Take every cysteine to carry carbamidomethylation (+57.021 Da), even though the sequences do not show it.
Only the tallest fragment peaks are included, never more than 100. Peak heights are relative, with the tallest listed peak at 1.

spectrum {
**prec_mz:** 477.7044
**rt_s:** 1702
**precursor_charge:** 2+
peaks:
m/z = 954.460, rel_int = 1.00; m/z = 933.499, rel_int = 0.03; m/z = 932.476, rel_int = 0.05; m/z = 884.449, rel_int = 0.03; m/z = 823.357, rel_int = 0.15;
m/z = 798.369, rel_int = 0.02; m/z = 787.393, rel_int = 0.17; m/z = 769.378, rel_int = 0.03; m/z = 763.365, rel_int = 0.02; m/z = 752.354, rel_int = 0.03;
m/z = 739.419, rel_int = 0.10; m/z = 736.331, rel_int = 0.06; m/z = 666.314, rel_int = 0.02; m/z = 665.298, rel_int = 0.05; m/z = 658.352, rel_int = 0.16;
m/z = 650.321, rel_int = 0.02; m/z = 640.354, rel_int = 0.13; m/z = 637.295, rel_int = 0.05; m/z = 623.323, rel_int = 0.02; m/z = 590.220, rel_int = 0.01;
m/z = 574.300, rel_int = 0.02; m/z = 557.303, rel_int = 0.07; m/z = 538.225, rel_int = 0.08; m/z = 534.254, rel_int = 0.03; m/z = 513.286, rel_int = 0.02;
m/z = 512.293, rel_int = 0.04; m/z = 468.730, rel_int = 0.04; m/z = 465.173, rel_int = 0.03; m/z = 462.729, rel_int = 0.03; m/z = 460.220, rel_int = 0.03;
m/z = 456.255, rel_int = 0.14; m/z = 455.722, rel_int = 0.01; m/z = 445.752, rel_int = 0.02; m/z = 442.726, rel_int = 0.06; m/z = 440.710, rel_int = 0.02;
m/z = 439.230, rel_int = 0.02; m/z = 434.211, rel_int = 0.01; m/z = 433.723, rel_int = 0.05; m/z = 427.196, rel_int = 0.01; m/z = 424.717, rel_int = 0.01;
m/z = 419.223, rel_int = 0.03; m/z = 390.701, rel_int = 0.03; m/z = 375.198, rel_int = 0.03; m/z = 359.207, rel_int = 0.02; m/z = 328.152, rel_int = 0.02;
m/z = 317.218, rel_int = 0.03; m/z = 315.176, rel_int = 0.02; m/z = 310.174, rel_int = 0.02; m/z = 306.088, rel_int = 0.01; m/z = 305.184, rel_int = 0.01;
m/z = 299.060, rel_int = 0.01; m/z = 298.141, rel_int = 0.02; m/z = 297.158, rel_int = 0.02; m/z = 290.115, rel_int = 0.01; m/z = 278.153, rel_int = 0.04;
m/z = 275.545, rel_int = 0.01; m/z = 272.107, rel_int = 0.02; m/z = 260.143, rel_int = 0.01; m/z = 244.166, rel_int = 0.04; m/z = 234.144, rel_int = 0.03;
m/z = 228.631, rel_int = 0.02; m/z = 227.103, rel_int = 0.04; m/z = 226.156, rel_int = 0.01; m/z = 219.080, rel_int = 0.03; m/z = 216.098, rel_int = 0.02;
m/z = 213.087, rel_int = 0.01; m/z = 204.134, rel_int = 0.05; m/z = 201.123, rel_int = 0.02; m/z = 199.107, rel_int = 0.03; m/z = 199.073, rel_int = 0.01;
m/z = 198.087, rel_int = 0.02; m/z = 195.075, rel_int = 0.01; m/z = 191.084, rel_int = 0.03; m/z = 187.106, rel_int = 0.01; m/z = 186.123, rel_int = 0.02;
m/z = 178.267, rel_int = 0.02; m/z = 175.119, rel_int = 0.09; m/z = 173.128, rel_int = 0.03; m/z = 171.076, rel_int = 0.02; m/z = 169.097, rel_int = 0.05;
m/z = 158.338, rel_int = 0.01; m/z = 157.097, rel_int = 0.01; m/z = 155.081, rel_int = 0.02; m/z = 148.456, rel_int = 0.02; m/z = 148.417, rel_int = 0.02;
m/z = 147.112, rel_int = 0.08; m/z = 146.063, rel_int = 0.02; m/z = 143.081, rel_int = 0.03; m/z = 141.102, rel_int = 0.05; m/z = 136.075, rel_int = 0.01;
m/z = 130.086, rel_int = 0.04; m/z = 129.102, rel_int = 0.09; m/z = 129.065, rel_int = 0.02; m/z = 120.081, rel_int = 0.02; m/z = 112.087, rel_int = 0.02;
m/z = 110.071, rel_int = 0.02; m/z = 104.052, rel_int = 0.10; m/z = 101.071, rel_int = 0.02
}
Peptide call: MSAMDNASK
Chance of being right: 0.90
Molecular formula: C36H63N11O15S2
Monoisotopic mass: 953.3947 Da
Bonds covered: 8 of 8
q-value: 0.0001
Observed mass: 953.394 Da
Residues the ladder does not order: none
Peak annotations: 104.052 [M immonium]; 129.102 [y1-H2O]; 130.086 [y1-NH3]; 147.112 [y1]; 191.084 [a2]; 219.080 [b2]; 234.144 [y2]; 272.107 [b3-H2O]; 290.115 [b3]; 305.184 [y3]; 419.223 [y4]; 534.254 [y5]; 665.298 [y6]; 736.331 [y7]; 823.357 [y8]
Probable co-eluting peptide: APETTPPSR (2+), giving 169.097 [b2]; 175.119 [y1]; 298.141 [b3]; 456.255 [y4]; 557.303 [y5]; 658.352 [y6]; 787.393 [y7]; 884.449 [y8]

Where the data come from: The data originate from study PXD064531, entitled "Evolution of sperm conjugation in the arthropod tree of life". Sample details: organism: Cuerna striata; material: spermatostyles (pooled from several males); extract: SDS-PAGE gel slice, in-gel tryptic digest; fraction: gel slice 3. Enzyme: trypsin. Acquired on Orbitrap Fusion Lumos.